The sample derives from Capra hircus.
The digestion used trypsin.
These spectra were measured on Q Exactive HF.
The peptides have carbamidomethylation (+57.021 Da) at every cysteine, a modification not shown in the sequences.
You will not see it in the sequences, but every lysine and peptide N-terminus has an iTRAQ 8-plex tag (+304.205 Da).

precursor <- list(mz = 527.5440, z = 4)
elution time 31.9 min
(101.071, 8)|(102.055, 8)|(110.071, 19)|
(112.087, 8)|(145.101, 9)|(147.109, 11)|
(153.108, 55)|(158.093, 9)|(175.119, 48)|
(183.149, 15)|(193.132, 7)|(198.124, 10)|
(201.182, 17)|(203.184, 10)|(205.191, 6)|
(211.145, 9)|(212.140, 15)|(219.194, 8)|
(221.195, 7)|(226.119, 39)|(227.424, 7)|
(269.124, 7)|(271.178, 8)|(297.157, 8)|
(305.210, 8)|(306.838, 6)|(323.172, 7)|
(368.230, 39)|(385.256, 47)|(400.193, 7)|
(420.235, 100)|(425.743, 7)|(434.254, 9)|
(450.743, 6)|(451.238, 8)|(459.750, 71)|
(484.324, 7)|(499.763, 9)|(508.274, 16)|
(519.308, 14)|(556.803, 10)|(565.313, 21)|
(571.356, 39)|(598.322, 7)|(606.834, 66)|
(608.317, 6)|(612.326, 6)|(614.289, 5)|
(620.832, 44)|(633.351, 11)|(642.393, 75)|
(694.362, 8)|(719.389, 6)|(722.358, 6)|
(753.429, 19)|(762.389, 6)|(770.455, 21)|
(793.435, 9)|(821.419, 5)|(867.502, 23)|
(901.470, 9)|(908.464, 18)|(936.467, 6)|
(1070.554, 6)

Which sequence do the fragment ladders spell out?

The 4+ precursor ion, m/z 527.5440, has neutral mass 2106.147 Da.

Start at 19.018 (water plus a proton) and follow the y series from the C-terminus:
y1 175.119: +156.101 = R
y3 385.256: +210.137 = tentatively L/I + P, order unknown
y4 484.324: +99.068 = V
y5 571.356: +87.032 = S
y6 642.393: +71.037 = A
y7 770.455: +128.062 = Q
y8 867.502: +97.047 = P
Beyond the last y ion, up to the whole peptide (MH+): 1239.65 = unidentified residues

b series, N-terminal end first, starting from the mass of a proton (1.007):
b1 420.235: +419.228 = D with the terminal +304.21
b2 519.308: +99.073 = V
b3 633.351: +114.043 = N
b4 762.389: +129.038 = E

Across the two ladders, b 762.389 to the complement of y 867.502: 478.27 = unidentified residues

These singly charged ions give only part of the sequence: DVNE[478.27 Da]PQASV[210.137 Da]R.

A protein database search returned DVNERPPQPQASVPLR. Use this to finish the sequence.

The gap of 478.27 is RPPQ, calculated 478.265.
The gap of 210.137 is PL, calculated 210.137.
Peptide mass: 2106.149 Da (calculated).

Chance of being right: 99%
What each peak is: b1 at 420.235 | y6 at 642.393 | b5(2+) at 459.750 | y1 at 175.119 | y3 at 385.256 | b8(2+) at 620.832 | y3-NH3 at 368.230 | y5 at 571.356 | internal PQ at 226.119 | y8 at 867.502 | y7 at 770.455 | y7-NH3 at 753.429 | b6(2+) at 508.274 | internal PL-CO at 183.149 | b2 at 519.308 | b3 at 633.351 | internal PQ-CO at 198.124 | b7(2+) at 556.803 | y8(2+) at 434.254 | b5-NH3 at 901.470 | y1-NH3 at 158.093 | b6-NH3(2+) at 499.763 | internal PL at 211.145 | b5-NH3(2+) at 451.238 | E immonium at 102.055 | Q immonium at 101.071 | R-NH3 immonium at 112.087 | y2-NH3 at 271.178 | internal PQA at 297.157 | y4 at 484.324 | internal NER at 400.193 | y3(2+) at 193.132 | y8-NH3(2+) at 425.743 | internal PPQ at 323.172 | b4 at 762.389 | b5-H2O(2+) at 450.743 | b8-NH3(2+) at 612.326